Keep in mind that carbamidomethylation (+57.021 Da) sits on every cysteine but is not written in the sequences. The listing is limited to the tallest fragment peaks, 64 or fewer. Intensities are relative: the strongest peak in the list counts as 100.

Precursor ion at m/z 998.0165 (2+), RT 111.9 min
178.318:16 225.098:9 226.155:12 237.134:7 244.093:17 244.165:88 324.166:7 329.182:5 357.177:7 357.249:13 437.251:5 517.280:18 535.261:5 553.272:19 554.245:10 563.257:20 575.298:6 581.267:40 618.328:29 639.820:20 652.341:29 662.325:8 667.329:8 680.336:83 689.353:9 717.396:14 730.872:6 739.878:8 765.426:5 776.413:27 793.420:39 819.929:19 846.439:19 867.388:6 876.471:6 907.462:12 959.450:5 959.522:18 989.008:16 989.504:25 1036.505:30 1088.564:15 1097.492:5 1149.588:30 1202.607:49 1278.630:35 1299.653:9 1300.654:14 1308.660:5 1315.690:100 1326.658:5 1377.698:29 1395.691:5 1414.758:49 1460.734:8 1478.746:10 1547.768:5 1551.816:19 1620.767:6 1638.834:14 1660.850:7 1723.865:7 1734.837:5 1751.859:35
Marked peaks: {"244.165": "y2", "357.249": "y3", "517.280": "y4", "618.328": "y5", "717.396": "y6", "846.439": "y7", "959.522": "y8", "1088.564": "y9", "1202.607": "y10", "1315.690": "y11", "1414.758": "y12", "1551.816": "y13", "776.413": "y13++", "819.929": "y14++", "876.471": "y15++", "244.093": "b3", "357.177": "b4", "581.267": "b6", "680.336": "b7", "793.420": "b8", "907.462": "b9", "1036.505": "b10", "1149.588": "b11", "575.298": "b11++", "1278.630": "b12", "639.820": "b12++", "1377.698": "b13", "689.353": "b13++", "1478.746": "b14", "739.878": "b14++", "1751.859": "b16", "226.155": "y2-H2O", "563.257": "b6-H2O", "662.325": "b7-H2O", "1460.734": "b14-H2O", "730.872": "b14-H2O++", "1620.767": "b15-H2O", "1734.837": "b16-NH3", "329.182": "a4", "553.272": "a6", "652.341": "a7", "765.426": "a8", "1723.865": "a16", "989.008": "parent-H2O++", "989.504": "parent-NH3++", "225.098": "SH internal", "237.134": "HV internal", "324.166": "SHV internal", "437.251": "ISHV internal"}
Proposed sequence: GGEISHVLNEIEVTCLPK - 99%
Modified residues: only the fixed ones | Theoretical neutral mass: 1994.0143 Da | Explained intensity: 90% | Bonds covered: 14 of 17 | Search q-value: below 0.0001 | Residues whose order the peaks leave open: G1-E3, P17-K18

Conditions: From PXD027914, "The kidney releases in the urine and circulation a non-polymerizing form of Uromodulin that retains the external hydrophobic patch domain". The proteins underwent trypsin digestion. How were the ions fragmented? By HCD.